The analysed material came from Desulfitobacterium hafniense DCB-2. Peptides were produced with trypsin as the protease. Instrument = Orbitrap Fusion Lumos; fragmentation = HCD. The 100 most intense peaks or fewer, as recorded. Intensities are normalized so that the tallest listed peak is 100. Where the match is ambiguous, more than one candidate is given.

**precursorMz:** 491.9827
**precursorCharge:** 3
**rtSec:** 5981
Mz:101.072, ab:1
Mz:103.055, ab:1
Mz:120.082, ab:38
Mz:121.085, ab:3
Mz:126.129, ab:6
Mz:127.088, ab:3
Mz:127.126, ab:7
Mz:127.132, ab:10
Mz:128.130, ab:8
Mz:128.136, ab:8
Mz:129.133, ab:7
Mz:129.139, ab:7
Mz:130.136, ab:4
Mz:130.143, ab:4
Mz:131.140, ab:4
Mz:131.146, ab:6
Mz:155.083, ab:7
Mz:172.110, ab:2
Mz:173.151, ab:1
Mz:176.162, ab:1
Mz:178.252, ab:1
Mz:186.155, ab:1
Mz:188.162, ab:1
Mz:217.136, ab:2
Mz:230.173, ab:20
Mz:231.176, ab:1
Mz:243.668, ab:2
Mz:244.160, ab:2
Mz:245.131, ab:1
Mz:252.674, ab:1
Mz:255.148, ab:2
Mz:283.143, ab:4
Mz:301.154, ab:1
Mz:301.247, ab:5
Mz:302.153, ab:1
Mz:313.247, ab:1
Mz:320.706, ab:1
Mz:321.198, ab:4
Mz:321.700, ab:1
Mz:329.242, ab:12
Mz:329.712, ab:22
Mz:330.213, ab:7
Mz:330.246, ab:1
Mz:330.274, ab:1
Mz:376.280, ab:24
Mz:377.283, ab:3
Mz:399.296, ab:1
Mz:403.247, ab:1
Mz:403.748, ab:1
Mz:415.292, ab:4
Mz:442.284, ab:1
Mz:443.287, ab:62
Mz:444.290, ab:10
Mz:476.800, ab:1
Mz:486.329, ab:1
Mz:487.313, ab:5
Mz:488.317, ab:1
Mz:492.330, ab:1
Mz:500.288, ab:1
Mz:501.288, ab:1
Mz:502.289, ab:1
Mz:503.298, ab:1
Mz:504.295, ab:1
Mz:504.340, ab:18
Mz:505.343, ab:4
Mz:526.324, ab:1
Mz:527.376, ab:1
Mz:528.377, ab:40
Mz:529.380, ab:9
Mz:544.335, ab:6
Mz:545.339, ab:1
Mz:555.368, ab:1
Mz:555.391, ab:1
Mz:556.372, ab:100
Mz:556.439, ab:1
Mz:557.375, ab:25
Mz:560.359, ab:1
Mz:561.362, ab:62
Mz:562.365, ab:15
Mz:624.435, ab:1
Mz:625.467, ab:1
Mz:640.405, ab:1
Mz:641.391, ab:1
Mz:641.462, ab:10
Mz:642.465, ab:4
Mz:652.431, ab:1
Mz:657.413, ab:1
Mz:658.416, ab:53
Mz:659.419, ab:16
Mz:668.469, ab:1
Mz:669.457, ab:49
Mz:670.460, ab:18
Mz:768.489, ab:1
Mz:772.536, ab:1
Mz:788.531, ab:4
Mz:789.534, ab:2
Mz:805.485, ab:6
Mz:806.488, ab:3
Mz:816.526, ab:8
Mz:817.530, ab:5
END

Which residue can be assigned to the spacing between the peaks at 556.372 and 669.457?
Gap 113.085: leucine or isoleucine (L/I), residue mass 113.084.

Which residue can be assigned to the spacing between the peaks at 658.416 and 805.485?
The spacing of 147.069 matches phenylalanine (F), whose residue mass is 147.068.

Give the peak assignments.
101.072 (Q immonium), 120.082 (F immonium), 121.085 (F immonium iso1), 126.129 (reporter), 127.088 (int PG-CO), 127.126 (reporter), 127.132 (reporter), 128.130 (reporter), 128.136 (reporter), 129.133 (reporter), 129.139 (reporter), 130.136 (reporter), 130.143 (reporter), 131.140 (reporter), 131.146 (reporter), 155.083 (int PG), 217.136 (int FP-CO), 230.173 (cleaved tag), 231.176 (cleaved tag iso1), 244.160 (y2-NH3²⁺), 245.131 (int FP), 252.674 (y2²⁺), 283.143 (int PGQ), 301.247 (a1), 302.153 (int FPG), 321.198 (y4-NH3²⁺), 321.700 (y4-NH3²⁺ iso1), 329.242 (b1), 329.712 (y4²⁺), 330.213 (y4²⁺ iso1), 330.246 (b1 iso1), 376.280 (y1), 377.283 (y1 iso1), 403.247 (y5²⁺), 403.748 (y5²⁺ iso1), 415.292 (a2), 443.287 (b2), 444.290 (b2 iso1), 486.329 (y2-H2O), 487.313 (y2-NH3), 488.317 (y2-NH3 iso1), 504.340 (y2), 505.343 (y2 iso1), 528.377 (a3), 529.380 (a3 iso1), 544.335 (y3-NH3), 545.339 (y3-NH3 iso1), 556.372 (b3), 557.375 (b3 iso1), 561.362 (y3), 562.365 (y3 iso1), 640.405 (y4-H2O), 641.391 (y4-NH3), 641.462 (a4), 642.465 (a4 iso1), 652.431 (b4-NH3), 658.416 (y4), 659.419 (y4 iso1), 669.457 (b4), 670.460 (b4 iso1), 788.531 (a5), 789.534 (a5 iso1), 805.485 (y5), 806.488 (y5 iso1), 816.526 (b5), 817.530 (b5 iso1)

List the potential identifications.
(+229.16)-VNLIFPGQK(+229.16)
Assignment confidence: 0.99

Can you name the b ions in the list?
b1, b2, b3, b4 and b5.

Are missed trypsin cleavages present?
None.

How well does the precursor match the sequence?
The computed m/z is 491.9780; the error is therefore +9.6 ppm.